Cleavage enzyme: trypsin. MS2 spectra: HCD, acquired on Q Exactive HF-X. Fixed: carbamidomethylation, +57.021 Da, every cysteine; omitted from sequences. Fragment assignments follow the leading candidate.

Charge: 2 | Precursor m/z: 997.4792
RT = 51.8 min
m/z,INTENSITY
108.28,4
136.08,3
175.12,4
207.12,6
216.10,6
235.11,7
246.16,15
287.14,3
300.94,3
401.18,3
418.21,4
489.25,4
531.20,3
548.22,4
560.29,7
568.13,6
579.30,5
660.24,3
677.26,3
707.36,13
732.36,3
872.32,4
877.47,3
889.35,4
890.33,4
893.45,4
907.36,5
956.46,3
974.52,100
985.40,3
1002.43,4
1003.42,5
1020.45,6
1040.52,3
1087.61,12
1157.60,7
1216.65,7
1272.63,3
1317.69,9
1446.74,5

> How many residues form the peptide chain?
It contains 19 residues.

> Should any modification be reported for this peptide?
Yes - oxidation on M5.

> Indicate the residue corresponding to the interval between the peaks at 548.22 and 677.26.
The step is 129.04; glutamate (E) has residue mass 129.04 and matches it.

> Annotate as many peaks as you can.
mz,ion
175.12,y1+
216.10,b2+
246.16,y2+
287.14,b3+
401.18,b4+
418.21,y4+
489.25,y5+
531.20,b5-NH3+
548.22,b5+
560.29,y6+
660.24,b6-NH3+
677.26,b6+
707.36,y7+
877.47,y9+
889.35,b8-H2O+
890.33,b8-NH3+
907.36,b8+
974.52,y10+
1002.43,b9-H2O+
1003.42,b9-NH3+
1020.45,b9+
1087.61,y11+
1216.65,y12+
1317.69,y13+
1446.74,y14+

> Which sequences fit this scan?
TNANM[Oxidation]ETEIPGIFAAGDAR, probability 0.99

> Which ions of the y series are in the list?
y1, y2, y4, y5, y6, y7, y9, y10, y11, y12, y13 and y14.

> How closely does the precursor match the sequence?
The m/z should be 997.4678 in theory, so the error is +11.4 ppm.

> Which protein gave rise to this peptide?
Thioredoxin reductase (trxB, A0A1D2LGG2, Brochothrix thermosphacta), residues 263 to 281.